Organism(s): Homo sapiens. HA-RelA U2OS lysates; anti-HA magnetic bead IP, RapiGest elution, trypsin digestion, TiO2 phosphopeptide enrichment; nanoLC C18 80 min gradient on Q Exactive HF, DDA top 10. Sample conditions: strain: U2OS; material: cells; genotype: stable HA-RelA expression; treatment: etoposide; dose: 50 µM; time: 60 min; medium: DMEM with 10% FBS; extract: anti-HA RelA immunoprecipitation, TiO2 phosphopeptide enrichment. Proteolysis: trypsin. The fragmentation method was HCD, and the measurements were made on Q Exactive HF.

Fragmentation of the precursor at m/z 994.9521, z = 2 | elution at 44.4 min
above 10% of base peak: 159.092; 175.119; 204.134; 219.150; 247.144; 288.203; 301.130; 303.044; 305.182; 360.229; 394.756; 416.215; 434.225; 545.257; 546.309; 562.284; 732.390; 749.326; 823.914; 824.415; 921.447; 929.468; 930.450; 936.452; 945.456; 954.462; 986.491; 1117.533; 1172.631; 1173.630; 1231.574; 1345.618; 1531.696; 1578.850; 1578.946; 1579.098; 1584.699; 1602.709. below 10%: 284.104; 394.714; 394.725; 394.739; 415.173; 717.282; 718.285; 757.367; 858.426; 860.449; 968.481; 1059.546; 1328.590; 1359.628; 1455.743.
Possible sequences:
1) VFIWNNMGS(ph)QGIQETGK (0.99)
PTMs: phosphorylation on S9; Formula: C84H130N23O29PS; Theoretical neutral mass: 1987.8863 Da; Explained intensity: 47%; Cleavages seen: 9 of 16; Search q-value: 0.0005; Source protein: Zinc finger and BTB domain-containing protein 10 (ZBTB10, Q96DT7); Position in protein: 557-573; Precursor neutral mass: 1987.890 Da
Identified fragments: Imm-W 159.09; y2 204.13; a2 219.15; b2 247.14; internal WN 301.13; y3 305.18; b3 360.23; internal WNN 415.17; y4-H2O 416.22; y4 434.23; y5-NH3 545.26; b4 546.31; y5 562.28; y7 732.39; b6-NH3 757.37; y8 860.45; y9-H3PO4 929.47; y10-H3PO4 986.49; y11-H3PO4 1117.53; y12-H3PO4 1231.57; y13-H3PO4 1345.62; y14-H3PO4 1531.70